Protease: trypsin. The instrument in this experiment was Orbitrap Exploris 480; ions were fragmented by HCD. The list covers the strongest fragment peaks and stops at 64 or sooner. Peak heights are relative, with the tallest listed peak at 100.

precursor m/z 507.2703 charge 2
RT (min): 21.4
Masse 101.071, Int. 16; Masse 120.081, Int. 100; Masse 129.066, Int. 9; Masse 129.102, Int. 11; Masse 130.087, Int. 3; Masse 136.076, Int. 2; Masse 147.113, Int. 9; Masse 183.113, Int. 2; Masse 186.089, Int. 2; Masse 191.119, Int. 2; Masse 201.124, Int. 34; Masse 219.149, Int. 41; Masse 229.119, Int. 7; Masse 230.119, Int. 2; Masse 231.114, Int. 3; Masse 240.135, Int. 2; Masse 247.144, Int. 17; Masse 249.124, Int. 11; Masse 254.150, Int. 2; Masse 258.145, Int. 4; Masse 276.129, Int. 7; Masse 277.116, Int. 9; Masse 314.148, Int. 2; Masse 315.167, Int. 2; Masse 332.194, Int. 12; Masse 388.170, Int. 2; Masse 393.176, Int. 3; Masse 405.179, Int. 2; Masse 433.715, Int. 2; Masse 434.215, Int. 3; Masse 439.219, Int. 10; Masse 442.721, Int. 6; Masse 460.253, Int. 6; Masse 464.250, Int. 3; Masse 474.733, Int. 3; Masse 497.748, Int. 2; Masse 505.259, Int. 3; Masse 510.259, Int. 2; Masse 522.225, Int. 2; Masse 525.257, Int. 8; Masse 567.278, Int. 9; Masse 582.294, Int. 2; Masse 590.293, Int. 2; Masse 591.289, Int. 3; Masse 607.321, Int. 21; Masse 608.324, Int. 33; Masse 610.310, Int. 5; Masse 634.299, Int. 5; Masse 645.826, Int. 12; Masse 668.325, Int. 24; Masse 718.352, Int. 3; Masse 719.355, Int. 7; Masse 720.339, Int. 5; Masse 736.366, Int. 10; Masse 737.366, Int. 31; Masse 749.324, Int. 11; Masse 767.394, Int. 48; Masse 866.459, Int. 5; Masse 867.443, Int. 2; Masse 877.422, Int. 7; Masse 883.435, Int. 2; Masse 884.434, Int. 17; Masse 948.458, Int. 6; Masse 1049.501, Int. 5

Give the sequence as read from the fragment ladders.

Taking the precursor at m/z 507.2703 with its charge of 2+, we get a neutral mass of 1012.526 Da.

y series from the C-terminal end, starting value H2O + H+ (19.018):
y1 147.113: +128.095 = K
y3 439.219: +292.106 = possibly E + Y (order not shown)
y4 510.259: +71.040 = A
y5 567.278: +57.019 = G
y6 668.325: +101.047 = T
y7 767.394: +99.069 = V
y8 866.459: +99.065 = V
Gap between the last y ion and the whole peptide (MH+): 147.07 = F

Combined: FVVTGA{292.106}K. These steps give only the mass of each gap.

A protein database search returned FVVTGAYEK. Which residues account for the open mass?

292.106 = YE (calculated 292.106)
The peptide's calculated mass is 1012.523 Da.

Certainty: 0.99
Fragment assignments: y1 +K 147.113; y3 +YE 439.219; y4 +A 510.259; y5 +G 567.278; y6 +T 668.325; y7 +V 767.394; y8 +V 866.459; b2 +FV 247.144; y1-H2O 129.102; y1-NH3 130.087; y2-H2O 258.145; a2 219.149; internal-GA-CO 101.071; internal-GA 129.066; internal-VT-H2O 183.113; internal-VT 201.124; internal-TGAY 393.176; immonium F 120.081; immonium Y 136.076